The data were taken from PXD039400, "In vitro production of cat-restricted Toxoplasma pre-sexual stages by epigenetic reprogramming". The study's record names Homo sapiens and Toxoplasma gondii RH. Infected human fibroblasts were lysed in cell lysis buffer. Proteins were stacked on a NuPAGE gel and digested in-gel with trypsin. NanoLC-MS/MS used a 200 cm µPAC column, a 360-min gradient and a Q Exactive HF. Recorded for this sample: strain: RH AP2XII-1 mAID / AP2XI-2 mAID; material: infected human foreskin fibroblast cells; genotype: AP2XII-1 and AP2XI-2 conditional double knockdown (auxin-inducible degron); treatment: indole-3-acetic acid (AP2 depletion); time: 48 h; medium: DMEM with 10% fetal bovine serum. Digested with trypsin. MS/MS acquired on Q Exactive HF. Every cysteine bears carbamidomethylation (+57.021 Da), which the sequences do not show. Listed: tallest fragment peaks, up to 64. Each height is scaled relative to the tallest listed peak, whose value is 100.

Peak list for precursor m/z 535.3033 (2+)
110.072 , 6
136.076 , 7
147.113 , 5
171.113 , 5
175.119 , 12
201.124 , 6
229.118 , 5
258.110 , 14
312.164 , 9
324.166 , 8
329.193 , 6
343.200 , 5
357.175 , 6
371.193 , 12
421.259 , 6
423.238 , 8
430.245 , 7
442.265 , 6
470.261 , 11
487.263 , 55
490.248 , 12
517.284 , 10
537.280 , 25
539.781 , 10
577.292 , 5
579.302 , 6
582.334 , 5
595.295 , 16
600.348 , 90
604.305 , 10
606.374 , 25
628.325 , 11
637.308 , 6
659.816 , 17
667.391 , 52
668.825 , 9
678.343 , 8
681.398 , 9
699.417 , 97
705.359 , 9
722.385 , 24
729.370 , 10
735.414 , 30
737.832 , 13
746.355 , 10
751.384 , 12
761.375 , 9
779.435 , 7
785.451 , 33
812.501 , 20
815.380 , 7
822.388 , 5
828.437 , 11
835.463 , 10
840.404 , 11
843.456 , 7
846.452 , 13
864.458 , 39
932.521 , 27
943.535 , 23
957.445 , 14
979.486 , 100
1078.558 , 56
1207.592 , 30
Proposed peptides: {"GAEIVIGTPGR": "99%"}
Modifications: none | Chemical formula: C46H80N14O15 | Precursor error: -0.7 ppm | Intensity explained: 30% | Bonds covered: 7 of 10 | Species: Toxoplasma gondii
Annotation:
110.072 , 6 (?)
136.076 , 7 (?)
147.113 , 5 (?)
171.113 , 5 (?)
175.119 , 12 (y1)
201.124 , 6 (?)
229.118 , 5 (?)
258.110 , 14 (b3)
312.164 , 9 (y3-NH3)
324.166 , 8 (?)
329.193 , 6 (y3)
343.200 , 5 (a4)
357.175 , 6 (?)
371.193 , 12 (b4)
421.259 , 6 (?)
423.238 , 8 (?)
430.245 , 7 (y4)
442.265 , 6 (a5)
470.261 , 11 (b5)
487.263 , 55 (y5)
490.248 , 12 (?)
517.284 , 10 (?)
537.280 , 25 (?)
539.781 , 10 (?)
577.292 , 5 (?)
579.302 , 6 (?)
582.334 , 5 (y6-H2O)
595.295 , 16 (?)
600.348 , 90 (y6)
604.305 , 10 (?)
606.374 , 25 (?)
628.325 , 11 (?)
637.308 , 6 (?)
659.816 , 17 (?)
667.391 , 52 (?)
668.825 , 9 (?)
678.343 , 8 (?)
681.398 , 9 (?)
699.417 , 97 (y7)
705.359 , 9 (?)
722.385 , 24 (?)
729.370 , 10 (?)
735.414 , 30 (?)
737.832 , 13 (?)
746.355 , 10 (?)
751.384 , 12 (?)
761.375 , 9 (?)
779.435 , 7 (?)
785.451 , 33 (?)
812.501 , 20 (y8)
815.380 , 7 (?)
822.388 , 5 (?)
828.437 , 11 (?)
835.463 , 10 (?)
840.404 , 11 (?)
843.456 , 7 (?)
846.452 , 13 (?)
864.458 , 39 (?)
932.521 , 27 (?)
943.535 , 23 (?)
957.445 , 14 (?)
979.486 , 100 (?)
1078.558 , 56 (?)
1207.592 , 30 (?)